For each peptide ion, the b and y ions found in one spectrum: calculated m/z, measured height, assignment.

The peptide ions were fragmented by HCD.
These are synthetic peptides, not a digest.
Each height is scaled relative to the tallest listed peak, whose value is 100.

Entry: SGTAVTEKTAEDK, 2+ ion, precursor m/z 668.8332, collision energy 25
921.452 = 100.0% y8, 262.140 = 45.0% y2, 1075.527 = 40.0% b11, 1020.521 = 38.0% y9, 317.146 = 29.0% b4
546.283 = 29.0% y10^2+, 1190.554 = 27.0% b12, 416.214 = 26.0% b5, 596.806 = 22.0% y11^2+, 820.405 = 21.0% y7
691.362 = 17.0% y6, 246.108 = 16.0% b3, 563.267 = 16.0% y5, 147.113 = 15.0% y1, 462.219 = 8.0% y4
625.317 = 8.0% y12^2+, 391.182 = 5.0% y3, 510.764 = 5.0% y9^2+, 646.304 = 4.0% b7, 875.447 = 4.0% b9
1091.558 = 4.0% y10, 774.399 = 3.0% b8, 946.484 = 3.0% b10

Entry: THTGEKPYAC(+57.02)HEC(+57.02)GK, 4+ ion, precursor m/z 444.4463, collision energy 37
239.114 = 100.0% b2, 364.165 = 39.0% y3, 861.334 = 35.0% y7, 630.266 = 29.0% y5, 512.702 = 25.0% y8^2+
790.297 = 24.0% y6, 493.208 = 23.0% y4, 561.229 = 22.0% y9^2+, 204.134 = 20.0% y2, 431.171 = 18.0% y7^2+
1024.397 = 18.0% y8, 374.488 = 13.0% y9^3+, 147.113 = 12.0% y1, 315.637 = 11.0% y5^2+, 340.162 = 11.0% b3
395.652 = 11.0% y6^2+, 397.183 = 9.0% b4, 526.226 = 9.0% b5, 1121.450 = 8.0% y9, 479.208 = 2.0% y12^3+
625.276 = 2.0% y10^2+

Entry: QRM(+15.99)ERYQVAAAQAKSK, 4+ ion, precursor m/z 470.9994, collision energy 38
504.738 = 100.0% b7^2+, 589.790 = 46.0% b9^2+, 554.272 = 44.0% b8^2+, 625.309 = 39.0% b10^2+, 433.277 = 38.0% y4
234.145 = 36.0% y2, 362.240 = 18.0% y3, 632.373 = 16.0% y6, 660.828 = 16.0% b11^2+, 440.708 = 15.0% b6^2+
561.336 = 15.0% y5, 147.113 = 10.0% y1, 703.410 = 10.0% y7, 336.828 = 7.0% b7^3+, 359.177 = 6.0% b5^2+
316.690 = 5.0% y6^2+, 724.857 = 4.0% b12^2+, 432.202 = 3.0% b3, 774.447 = 3.0% y8, 217.142 = 2.0% y4^2+
285.167 = 2.0% b2, 352.208 = 2.0% y7^2+, 281.171 = 1.0% y5^2+, 561.245 = 1.0% b4, 760.375 = 1.0% b13^2+